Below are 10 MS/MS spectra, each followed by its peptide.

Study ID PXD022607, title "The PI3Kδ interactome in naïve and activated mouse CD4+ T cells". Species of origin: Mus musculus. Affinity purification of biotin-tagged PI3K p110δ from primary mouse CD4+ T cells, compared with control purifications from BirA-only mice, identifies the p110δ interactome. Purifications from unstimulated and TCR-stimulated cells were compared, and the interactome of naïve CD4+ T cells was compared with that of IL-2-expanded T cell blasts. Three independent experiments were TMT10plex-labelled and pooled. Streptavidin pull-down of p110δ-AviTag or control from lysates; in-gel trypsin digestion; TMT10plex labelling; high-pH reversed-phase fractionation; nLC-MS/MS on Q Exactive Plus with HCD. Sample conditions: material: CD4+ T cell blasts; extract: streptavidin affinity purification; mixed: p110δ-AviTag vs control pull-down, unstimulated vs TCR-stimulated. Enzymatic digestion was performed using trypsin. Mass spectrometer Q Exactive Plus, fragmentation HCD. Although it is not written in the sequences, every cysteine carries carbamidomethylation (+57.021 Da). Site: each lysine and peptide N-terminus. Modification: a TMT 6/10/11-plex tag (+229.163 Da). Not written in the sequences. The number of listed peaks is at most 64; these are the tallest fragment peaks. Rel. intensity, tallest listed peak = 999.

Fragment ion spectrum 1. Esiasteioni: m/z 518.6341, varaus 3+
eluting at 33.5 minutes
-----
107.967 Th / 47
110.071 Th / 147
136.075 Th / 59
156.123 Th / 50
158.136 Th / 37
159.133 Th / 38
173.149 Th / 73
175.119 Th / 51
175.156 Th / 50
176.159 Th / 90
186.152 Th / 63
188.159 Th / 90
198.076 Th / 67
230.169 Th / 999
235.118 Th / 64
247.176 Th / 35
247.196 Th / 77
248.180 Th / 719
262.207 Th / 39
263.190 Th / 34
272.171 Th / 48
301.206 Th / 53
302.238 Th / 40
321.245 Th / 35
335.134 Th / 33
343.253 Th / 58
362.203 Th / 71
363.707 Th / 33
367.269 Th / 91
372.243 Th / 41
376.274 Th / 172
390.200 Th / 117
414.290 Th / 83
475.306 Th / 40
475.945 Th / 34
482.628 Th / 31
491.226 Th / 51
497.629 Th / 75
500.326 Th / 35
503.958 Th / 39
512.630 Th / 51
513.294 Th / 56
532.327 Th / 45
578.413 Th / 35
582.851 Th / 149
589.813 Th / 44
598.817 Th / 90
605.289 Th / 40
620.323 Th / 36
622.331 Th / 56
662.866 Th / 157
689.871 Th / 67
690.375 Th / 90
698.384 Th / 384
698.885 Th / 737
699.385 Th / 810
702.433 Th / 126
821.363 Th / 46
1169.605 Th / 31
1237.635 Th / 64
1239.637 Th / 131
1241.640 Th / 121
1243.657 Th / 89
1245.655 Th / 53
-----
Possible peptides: {"CTNSEKK": "90%"}
Modifications: only the fixed ones
Formula: C57[13C]12H119N14[15N]3O20S
Explained peaks: tag ion = 230.17 | a1 = 362.20 | y2^2+ = 367.27 | y1 = 376.27 | b1 = 390.20 | y4^2+ = 475.31 | precursor-18^3+ = 512.63 | y5^2+ = 532.33 | y6^2+ = 582.85 | b6^2+ = 589.81 | b3 = 605.29 | b5 = 821.36

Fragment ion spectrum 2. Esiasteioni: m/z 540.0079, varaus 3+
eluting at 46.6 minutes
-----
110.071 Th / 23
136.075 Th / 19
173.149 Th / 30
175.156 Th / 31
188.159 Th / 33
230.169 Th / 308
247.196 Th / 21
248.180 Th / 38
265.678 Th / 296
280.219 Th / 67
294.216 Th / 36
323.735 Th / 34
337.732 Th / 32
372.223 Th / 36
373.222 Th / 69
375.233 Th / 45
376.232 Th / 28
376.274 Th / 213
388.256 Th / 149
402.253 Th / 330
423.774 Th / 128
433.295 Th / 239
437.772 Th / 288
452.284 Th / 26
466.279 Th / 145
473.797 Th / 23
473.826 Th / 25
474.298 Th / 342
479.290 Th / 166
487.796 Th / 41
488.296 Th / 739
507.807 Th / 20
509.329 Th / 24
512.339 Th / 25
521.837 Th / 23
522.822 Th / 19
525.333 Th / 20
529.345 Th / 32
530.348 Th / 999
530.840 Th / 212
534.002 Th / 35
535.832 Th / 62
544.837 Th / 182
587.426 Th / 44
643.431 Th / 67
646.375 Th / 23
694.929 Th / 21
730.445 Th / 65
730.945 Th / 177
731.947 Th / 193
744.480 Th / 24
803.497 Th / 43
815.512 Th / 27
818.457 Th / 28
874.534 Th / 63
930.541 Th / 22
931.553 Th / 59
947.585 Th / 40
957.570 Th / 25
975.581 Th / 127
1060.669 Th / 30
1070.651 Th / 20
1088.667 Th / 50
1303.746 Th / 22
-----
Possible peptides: {"KSEATIPGK": "99%"}
Modifications: only the fixed ones
Formula: C64[13C]12H131N14[15N]3O20
Source protein: Leydig cell tumor 10 kDa protein homolog (D8Ertd738e, Q8R1F0)
Explained peaks: tag ion = 230.17 | y3^2+ = 265.68 | b1^2+ = 294.22 | b2^2+ = 337.73 | y1 = 376.27 | b3^2+ = 402.25 | y2 = 433.30 | b4^2+ = 437.77 | b5-18^2+ = 479.29 | b5^2+ = 488.30 | y3-18 = 512.34 | y3 = 530.35 | precursor-18^3+ = 534.00 | b6-18^2+ = 535.83 | b6^2+ = 544.84 | b1 = 587.43 | y4 = 643.43 | y5 = 744.48 | b3 = 803.50 | y6 = 815.51 | b4 = 874.53 | a5 = 947.59 | b5-18 = 957.57 | b5 = 975.58 | a6 = 1060.67 | b6-18 = 1070.65 | b6 = 1088.67

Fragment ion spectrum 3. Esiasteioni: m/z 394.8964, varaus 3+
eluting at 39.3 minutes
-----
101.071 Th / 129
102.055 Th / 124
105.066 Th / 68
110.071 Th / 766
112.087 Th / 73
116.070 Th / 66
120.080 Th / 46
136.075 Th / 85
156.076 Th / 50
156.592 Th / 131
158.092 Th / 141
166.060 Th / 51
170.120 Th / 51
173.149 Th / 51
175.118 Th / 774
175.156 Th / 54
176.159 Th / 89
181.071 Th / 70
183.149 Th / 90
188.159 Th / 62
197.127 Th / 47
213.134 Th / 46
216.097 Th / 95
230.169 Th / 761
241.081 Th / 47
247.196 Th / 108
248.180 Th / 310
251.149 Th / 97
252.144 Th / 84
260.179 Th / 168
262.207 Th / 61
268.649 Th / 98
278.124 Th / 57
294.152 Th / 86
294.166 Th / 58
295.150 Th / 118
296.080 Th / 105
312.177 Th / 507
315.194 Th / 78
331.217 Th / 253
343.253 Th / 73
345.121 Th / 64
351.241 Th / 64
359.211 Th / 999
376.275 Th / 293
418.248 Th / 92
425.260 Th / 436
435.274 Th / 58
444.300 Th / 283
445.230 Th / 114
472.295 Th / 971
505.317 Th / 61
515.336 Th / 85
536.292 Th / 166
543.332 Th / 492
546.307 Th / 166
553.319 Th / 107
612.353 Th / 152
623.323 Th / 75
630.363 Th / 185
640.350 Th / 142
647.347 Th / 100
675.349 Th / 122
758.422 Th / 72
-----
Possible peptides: {"ELASQIHR": "99%"}
Modifications: only the fixed ones
Formula: C48[13C]4H88N15[15N]O15
Source protein: Probable ATP-dependent RNA helicase DDX52 (Ddx52, Q8K301)
Explained peaks: Imm-Q = 101.07 | Imm-E = 102.06 | Imm-H = 110.07 | Imm-R-17 = 112.09 | y2^2+ = 156.59 | y1-17 = 158.09 | y1 = 175.12 | y3^2+ = 213.13 | internal SQ = 216.10 | tag ion = 230.17 | internal IH = 251.15 | y4-17^2+ = 268.65 | y2-18 = 294.17 | y2-17 = 295.15 | y2 = 312.18 | a1 = 331.22 | b1 = 359.21 | y3 = 425.26 | a2 = 444.30 | b2 = 472.30 | a3 = 515.34 | y4-17 = 536.29 | b3 = 543.33 | y4 = 553.32 | b4-18 = 612.35 | y5-17 = 623.32 | b4 = 630.36 | y5 = 640.35 | b5 = 758.42

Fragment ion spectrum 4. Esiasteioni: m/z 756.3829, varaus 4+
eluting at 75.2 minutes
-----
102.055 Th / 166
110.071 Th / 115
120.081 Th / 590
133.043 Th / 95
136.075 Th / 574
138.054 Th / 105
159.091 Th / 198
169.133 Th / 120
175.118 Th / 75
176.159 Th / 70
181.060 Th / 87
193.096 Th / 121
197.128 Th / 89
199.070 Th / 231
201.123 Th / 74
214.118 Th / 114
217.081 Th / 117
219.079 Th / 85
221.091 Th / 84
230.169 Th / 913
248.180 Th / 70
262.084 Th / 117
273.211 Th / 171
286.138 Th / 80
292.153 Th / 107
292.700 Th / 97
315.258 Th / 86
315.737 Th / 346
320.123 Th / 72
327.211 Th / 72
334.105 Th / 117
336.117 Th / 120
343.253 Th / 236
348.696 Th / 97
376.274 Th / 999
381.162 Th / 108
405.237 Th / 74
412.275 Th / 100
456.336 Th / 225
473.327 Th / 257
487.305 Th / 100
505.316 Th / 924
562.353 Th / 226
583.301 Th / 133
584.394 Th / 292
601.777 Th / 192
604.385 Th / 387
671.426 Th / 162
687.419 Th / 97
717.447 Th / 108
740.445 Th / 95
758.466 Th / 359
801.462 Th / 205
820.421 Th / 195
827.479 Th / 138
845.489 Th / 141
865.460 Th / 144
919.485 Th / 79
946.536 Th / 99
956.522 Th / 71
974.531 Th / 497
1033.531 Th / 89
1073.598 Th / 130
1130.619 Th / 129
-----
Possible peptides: {"ILQSSSEVGYDAM(ox)LGDFVNM(ox)VEK": "99%"}
Modifications: oxidation on M13 and oxidation on M20
Formula: C126[13C]8H214N28[15N]2O44S2
Source protein: 60 kDa heat shock protein, mitochondrial (Hspd1, P63038)
Explained peaks: Imm-E = 102.06 | Imm-F = 120.08 | Imm-Y = 136.08 | internal GY-28 = 193.10 | internal SE-18 = 199.07 | internal VN = 214.12 | internal SE = 217.08 | internal AM(ox) = 219.08 | internal GY = 221.09 | tag ion = 230.17 | internal NM(ox) = 262.08 | internal EVG = 286.14 | a1 = 315.26 | internal GDF = 320.12 | internal DAM(ox) = 334.11 | internal GYD = 336.12 | b1 = 343.25 | y1 = 376.27 | b2 = 456.34 | y2-18 = 487.31 | y2 = 505.32 | b3 = 584.39 | y3 = 604.39 | b4 = 671.43 | y4-64 = 687.42 | b5-18 = 740.45 | y5-64 = 801.46 | b6-18 = 827.48 | b6 = 845.49 | y5 = 865.46 | a7 = 946.54 | b7-18 = 956.52 | b7 = 974.53 | b8 = 1073.60 | b9 = 1130.62

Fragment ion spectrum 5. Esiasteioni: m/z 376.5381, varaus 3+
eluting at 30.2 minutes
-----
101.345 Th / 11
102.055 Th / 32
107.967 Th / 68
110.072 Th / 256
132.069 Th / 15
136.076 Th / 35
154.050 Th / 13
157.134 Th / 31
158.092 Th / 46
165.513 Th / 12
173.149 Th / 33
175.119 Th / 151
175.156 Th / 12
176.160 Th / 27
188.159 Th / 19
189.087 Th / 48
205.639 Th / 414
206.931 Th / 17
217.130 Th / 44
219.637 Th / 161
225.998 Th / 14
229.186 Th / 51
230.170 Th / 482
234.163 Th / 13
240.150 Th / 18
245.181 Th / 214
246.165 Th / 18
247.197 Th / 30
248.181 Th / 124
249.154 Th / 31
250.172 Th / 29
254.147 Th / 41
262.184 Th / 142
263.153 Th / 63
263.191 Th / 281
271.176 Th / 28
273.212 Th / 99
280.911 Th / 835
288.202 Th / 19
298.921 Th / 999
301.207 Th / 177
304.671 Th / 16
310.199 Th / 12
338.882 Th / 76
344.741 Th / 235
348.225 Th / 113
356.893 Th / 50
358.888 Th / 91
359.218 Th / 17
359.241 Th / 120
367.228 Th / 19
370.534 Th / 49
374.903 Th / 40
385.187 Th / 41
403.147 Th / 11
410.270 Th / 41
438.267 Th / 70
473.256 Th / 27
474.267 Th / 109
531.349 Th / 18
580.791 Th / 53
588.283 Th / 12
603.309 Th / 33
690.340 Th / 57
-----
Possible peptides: {"AHSEDAIR": "99%"}
Modifications: only the fixed ones
Formula: C44[13C]4H79N14[15N]O16
Source protein: Thymidylate kinase (Dtymk, P97930)
Explained peaks: Imm-E = 102.06 | Imm-H = 110.07 | y1-17 = 158.09 | y1 = 175.12 | b2^2+ = 219.64 | tag ion = 230.17 | b3-18^2+ = 254.15 | b3^2+ = 263.15 | y2-17 = 271.18 | a1 = 273.21 | y2 = 288.20 | b1 = 301.21 | y3 = 359.24 | precursor-18^3+ = 370.53 | b5^2+ = 385.19 | internal SEDA = 403.15 | a2 = 410.27 | b2 = 438.27 | y4 = 474.27 | y5 = 603.31 | y6 = 690.34

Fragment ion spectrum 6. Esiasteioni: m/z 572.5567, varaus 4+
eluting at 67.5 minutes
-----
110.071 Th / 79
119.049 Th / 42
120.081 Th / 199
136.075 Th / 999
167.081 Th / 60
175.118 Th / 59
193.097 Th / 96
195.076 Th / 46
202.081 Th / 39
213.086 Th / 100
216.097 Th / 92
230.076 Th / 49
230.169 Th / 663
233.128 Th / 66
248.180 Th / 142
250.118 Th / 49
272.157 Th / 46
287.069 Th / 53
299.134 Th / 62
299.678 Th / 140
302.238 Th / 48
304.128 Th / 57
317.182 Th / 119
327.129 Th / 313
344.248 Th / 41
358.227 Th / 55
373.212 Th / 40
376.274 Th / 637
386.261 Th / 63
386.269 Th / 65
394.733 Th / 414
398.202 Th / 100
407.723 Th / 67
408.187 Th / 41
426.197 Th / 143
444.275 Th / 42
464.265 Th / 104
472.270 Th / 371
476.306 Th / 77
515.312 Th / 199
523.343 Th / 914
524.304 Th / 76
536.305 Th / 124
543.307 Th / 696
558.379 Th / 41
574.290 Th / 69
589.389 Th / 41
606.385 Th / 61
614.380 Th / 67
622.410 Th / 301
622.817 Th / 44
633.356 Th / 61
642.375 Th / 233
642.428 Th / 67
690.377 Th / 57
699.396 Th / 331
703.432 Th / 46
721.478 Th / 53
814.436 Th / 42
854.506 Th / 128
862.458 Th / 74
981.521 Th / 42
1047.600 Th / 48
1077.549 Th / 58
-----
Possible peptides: {"GANAVGYTNYPDNVVFK": "99%"}
Modifications: only the fixed ones
Formula: C99[13C]8H161N23[15N]2O30
Explained peaks: Imm-F = 120.08 | Imm-Y = 136.08 | internal DN-28 = 202.08 | internal PD = 213.09 | internal TN = 216.10 | internal DN = 230.08 | tag ion = 230.17 | internal PDN = 327.13 | b2 = 358.23 | y1 = 376.27 | internal PDNV = 426.20 | a3 = 444.28 | b3 = 472.27 | a4 = 515.31 | y2 = 523.34 | y7^2+ = 524.30 | b4 = 543.31 | a5 = 614.38 | y3 = 622.41 | b5 = 642.38 | b6 = 699.40 | y4 = 721.48 | b7 = 862.46 | y7 = 1047.60 | b9 = 1077.55

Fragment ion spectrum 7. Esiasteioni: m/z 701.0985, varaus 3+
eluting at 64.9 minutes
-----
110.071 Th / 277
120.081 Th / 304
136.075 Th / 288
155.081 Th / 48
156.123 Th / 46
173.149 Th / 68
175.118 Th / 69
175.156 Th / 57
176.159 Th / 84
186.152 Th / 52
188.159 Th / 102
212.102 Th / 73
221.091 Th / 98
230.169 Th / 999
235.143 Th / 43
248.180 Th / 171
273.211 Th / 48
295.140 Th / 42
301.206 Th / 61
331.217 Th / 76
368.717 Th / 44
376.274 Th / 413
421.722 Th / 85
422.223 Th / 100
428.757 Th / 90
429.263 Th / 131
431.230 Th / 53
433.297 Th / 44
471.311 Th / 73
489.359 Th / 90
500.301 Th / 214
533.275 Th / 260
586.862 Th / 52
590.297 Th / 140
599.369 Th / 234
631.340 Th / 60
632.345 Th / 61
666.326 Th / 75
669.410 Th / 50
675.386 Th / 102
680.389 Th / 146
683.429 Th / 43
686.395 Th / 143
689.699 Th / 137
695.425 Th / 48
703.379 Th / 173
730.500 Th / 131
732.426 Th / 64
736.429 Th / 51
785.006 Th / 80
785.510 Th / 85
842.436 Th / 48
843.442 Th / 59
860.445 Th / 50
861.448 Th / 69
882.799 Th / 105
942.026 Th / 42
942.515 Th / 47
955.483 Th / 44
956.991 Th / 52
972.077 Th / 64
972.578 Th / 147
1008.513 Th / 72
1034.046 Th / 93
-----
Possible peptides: {"TSDGIPVKDLQLK": "99%"}
Modifications: only the fixed ones
Formula: C86[13C]12H168N19[15N]3O27
Source protein: RNA binding motif protein 6 (Rbm6, S4R1W5)
Explained peaks: tag ion = 230.17 | b1 = 331.22 | y1 = 376.27 | y2 = 489.36 | b3 = 533.28 | b4 = 590.30 | internal PVKD = 669.41 | a5 = 675.39 | b9^2+ = 686.40 | precursor-17^3+ = 695.43 | b5 = 703.38 | y4 = 730.50 | y10^2+ = 785.01 | y10^2+ isotope = 785.51

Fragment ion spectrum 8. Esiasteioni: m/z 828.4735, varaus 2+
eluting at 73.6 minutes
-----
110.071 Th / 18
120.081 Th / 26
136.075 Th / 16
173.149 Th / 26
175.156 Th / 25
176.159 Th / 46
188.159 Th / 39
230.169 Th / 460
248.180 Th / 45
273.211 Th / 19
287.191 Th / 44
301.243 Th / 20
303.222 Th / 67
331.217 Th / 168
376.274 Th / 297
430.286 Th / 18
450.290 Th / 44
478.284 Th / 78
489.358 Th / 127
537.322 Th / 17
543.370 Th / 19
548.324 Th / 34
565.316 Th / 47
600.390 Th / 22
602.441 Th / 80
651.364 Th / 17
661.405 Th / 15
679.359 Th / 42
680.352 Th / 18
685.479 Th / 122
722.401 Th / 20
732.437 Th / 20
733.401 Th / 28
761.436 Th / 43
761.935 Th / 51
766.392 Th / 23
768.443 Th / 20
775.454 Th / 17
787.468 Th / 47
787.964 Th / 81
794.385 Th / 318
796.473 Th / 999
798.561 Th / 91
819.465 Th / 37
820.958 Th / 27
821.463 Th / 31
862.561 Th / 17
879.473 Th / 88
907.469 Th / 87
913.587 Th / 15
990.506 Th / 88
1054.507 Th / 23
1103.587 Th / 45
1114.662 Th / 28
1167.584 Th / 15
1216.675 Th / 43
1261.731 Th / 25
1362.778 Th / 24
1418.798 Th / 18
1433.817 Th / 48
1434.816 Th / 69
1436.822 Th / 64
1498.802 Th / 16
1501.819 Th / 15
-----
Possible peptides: {"TFSNDIM(ox)LLK": "99%"}
Modifications: oxidation on M7
Formula: C69[13C]8H128N14[15N]2O21S
Source protein: Granzyme B(G,H) (Gzmb, P04187)
Explained peaks: Imm-F = 120.08 | tag ion = 230.17 | a1 = 303.22 | b1 = 331.22 | y1 = 376.27 | a2 = 450.29 | b2 = 478.28 | y2 = 489.36 | a3 = 537.32 | b3 = 565.32 | y3 = 602.44 | a4 = 651.36 | b4 = 679.36 | y4-64 = 685.48 | a5 = 766.39 | b5 = 794.39 | precursor-64^2+ = 796.47 | y5-64 = 798.56 | precursor-18^2+ = 819.47 | y5 = 862.56 | a6 = 879.47 | b6 = 907.47 | y6-64 = 913.59 | b7-64 = 990.51 | b7 = 1054.51 | b8-64 = 1103.59 | y8-64 = 1114.66 | b8 = 1167.58 | b9-64 = 1216.68 | y9-64 = 1261.73

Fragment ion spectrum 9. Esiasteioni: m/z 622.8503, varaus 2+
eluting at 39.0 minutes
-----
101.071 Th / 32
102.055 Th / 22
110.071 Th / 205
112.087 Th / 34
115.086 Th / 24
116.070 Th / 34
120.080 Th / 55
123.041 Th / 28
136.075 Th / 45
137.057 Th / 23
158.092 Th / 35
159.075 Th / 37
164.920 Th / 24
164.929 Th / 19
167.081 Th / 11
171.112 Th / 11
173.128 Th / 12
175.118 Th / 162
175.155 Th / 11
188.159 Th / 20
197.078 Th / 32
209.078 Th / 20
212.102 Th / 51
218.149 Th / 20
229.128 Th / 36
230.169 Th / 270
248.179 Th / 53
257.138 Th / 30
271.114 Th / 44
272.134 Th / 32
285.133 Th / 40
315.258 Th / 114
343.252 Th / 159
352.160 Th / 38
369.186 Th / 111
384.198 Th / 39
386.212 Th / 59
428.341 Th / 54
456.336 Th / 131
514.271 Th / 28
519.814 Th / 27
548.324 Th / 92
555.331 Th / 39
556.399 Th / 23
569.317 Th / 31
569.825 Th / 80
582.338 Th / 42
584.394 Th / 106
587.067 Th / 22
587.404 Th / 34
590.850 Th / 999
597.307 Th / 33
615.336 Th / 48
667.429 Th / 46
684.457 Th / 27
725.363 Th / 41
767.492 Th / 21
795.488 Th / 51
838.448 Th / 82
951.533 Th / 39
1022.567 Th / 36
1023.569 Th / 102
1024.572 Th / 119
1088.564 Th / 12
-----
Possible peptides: {"LIQM(ox)QPNR": "99%"}
Modifications: oxidation on M4
Formula: C50[13C]4H94N15[15N]O15S
Source protein: Testis-expressed protein 10 (Tex10, Q3URQ0)
Explained peaks: Imm-Q = 101.07 | Imm-R-17 = 112.09 | y1-17 = 158.09 | y1 = 175.12 | tag ion = 230.17 | y2-17 = 272.13 | a1 = 315.26 | b1 = 343.25 | y3-17 = 369.19 | y3 = 386.21 | a2 = 428.34 | b2 = 456.34 | y4 = 514.27 | a3 = 556.40 | b3 = 584.39 | precursor-64^2+ = 590.85 | y5-64 = 597.31 | b4-64 = 667.43 | y6-64 = 725.36 | b5-64 = 795.49 | y7-64 = 838.45

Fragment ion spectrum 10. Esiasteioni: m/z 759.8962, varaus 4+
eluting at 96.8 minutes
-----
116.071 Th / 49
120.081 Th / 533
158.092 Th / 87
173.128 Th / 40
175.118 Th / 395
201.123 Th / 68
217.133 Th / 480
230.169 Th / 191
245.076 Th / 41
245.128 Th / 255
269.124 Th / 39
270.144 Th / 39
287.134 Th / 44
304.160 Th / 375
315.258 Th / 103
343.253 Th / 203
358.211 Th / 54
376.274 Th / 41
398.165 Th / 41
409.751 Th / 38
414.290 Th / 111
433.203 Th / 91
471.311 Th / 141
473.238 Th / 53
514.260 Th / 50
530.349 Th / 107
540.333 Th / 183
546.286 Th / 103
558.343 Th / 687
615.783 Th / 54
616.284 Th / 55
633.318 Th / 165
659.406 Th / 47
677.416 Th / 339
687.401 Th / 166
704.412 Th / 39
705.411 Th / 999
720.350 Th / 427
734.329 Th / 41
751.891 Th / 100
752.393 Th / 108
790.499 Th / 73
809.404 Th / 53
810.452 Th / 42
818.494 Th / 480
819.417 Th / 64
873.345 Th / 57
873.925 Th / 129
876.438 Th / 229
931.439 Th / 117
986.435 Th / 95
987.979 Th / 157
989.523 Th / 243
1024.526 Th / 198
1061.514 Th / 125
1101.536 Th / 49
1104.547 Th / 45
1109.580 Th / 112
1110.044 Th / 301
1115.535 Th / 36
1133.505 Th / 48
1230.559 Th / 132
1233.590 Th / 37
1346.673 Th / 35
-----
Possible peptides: {"IAGSFLPFLDEDRLEDLGVSSLEER": "99%"}
Modifications: only the fixed ones
Formula: C132[13C]4H215N32[15N]O45
Source protein: Deoxynucleoside triphosphate triphosphohydrolase SAMHD1 (Samhd1, Q60710)
Explained peaks: Imm-F = 120.08 | y1-17 = 158.09 | internal SL-28 = 173.13 | y1 = 175.12 | internal SL = 201.12 | internal PF-28 = 217.13 | tag ion = 230.17 | internal DE = 245.08 | internal PF = 245.13 | y2-17 = 287.13 | y2 = 304.16 | a1 = 315.26 | b1 = 343.25 | internal FLP = 358.21 | b2 = 414.29 | y3 = 433.20 | b3 = 471.31 | internal PFLD = 473.24 | internal EDRL = 514.26 | a4 = 530.35 | b4-18 = 540.33 | y4 = 546.29 | b4 = 558.34 | y5 = 633.32 | a5 = 677.42 | b5-18 = 687.40 | b5 = 705.41 | y6 = 720.35 | y13^2+ = 751.89 | y13^2+ isotope = 752.39 | a6 = 790.50 | y14^2+ = 809.40 | b6 = 818.49 | y7 = 819.42 | y15^2+ = 873.93 | y8 = 876.44 | y16^2+ = 931.44 | y17^2+ = 987.98 | y9 = 989.52 | b16^2+ = 1024.53 | y18^2+ = 1061.51 | y19-17^2+ = 1101.54 | y10 = 1104.55 | b18^2+ = 1109.58 | y19^2+ = 1110.04 | y11 = 1233.59 | y12 = 1346.67